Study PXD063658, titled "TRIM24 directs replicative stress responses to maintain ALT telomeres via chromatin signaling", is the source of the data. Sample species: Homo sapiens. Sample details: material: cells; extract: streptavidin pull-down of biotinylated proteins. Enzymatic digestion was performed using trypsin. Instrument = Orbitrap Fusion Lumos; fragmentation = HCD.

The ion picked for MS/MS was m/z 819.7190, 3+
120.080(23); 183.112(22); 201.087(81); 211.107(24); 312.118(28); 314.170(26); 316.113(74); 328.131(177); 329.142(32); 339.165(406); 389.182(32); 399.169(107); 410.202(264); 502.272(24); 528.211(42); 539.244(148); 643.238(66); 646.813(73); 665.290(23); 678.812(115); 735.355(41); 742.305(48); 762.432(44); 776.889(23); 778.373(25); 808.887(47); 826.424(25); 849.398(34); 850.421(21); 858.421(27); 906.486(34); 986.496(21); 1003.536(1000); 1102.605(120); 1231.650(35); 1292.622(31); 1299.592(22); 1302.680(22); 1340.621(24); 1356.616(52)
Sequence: C(pyrocam)LAAEDVVFIGPDTHAIQAM(ox)GDK, 0.70
Observed mass: 2456.135 Da
Fragment annotation: 665.290 [y(6)], 778.373 [y(7)], 1299.592 [y(12)], 1356.616 [y(13)], 678.812 [y(13)^2], 735.355 [y(14)^2], 808.887 [y(15)^2], 858.421 [y(16)^2], 328.131 [b(3)], 399.169 [b(4)], 528.211 [b(5)], 643.238 [b(6)], 742.305 [b(7)], 1292.622 [y(13)-CH4SO], 646.813 [y(13)-CH4SO^2], 776.889 [y(15)-CH4SO^2], 826.424 [y(16)-CH4SO^2], 314.170 [int DVV], 316.113 [int AED], 120.080 [imm(F)]